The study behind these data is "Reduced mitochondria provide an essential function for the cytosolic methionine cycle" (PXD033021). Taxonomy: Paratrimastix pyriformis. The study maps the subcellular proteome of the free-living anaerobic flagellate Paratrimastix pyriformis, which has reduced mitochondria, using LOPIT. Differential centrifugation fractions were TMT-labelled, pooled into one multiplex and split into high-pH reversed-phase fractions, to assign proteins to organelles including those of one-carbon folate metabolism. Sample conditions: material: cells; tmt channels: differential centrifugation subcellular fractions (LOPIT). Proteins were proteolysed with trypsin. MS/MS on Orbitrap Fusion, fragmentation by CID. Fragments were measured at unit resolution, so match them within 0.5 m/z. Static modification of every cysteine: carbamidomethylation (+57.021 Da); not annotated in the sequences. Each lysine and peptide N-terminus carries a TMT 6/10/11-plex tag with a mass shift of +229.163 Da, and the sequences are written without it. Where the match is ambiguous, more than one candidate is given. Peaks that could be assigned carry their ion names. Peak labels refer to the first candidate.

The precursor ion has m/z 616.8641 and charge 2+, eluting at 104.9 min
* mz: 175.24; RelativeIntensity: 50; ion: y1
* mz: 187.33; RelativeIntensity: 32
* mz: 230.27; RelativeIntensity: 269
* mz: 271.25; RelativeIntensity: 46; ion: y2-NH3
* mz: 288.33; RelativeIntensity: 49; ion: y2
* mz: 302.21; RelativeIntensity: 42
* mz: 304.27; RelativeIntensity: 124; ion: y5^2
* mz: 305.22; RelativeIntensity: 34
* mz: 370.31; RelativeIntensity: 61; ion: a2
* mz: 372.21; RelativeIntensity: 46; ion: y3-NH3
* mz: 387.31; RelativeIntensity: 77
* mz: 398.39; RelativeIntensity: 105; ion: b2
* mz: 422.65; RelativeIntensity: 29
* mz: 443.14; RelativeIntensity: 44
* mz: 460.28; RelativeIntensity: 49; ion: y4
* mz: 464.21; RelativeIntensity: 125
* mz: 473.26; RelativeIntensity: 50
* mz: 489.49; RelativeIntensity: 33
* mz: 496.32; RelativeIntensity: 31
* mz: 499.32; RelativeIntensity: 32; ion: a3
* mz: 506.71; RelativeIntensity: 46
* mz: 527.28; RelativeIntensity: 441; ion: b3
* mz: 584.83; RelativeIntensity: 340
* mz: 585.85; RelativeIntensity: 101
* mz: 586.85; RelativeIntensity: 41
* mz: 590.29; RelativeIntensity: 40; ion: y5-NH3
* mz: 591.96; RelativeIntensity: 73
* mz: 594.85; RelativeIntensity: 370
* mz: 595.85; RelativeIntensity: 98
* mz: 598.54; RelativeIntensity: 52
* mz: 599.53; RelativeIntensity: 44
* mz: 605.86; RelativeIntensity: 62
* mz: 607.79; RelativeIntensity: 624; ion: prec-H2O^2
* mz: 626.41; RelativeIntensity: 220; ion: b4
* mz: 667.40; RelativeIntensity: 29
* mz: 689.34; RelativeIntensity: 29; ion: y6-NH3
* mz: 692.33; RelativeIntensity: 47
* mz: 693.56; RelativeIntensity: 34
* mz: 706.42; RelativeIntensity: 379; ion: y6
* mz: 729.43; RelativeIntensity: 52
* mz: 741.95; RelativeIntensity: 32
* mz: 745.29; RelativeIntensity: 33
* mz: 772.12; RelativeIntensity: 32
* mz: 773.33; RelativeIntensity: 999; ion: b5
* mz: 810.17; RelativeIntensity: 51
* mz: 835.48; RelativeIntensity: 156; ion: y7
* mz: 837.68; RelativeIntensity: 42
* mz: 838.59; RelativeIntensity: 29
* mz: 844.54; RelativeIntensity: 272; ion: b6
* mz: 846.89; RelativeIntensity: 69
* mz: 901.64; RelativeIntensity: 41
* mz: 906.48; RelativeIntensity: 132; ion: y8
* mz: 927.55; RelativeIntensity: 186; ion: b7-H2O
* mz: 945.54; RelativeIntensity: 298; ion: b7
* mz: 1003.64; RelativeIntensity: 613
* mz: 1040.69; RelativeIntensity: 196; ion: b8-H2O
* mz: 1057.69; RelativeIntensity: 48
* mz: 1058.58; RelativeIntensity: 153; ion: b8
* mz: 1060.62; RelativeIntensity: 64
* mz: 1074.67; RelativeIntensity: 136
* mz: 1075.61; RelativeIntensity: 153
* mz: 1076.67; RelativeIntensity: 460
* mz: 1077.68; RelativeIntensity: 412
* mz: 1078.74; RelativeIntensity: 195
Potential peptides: {"PAEVFATLR": 0.99}
Mods: only the fixed ones | Mass error: +0.7 ppm | Share of listed intensity explained: 51% | Precursor neutral mass: 1231.714 Da | Order taken from the database: none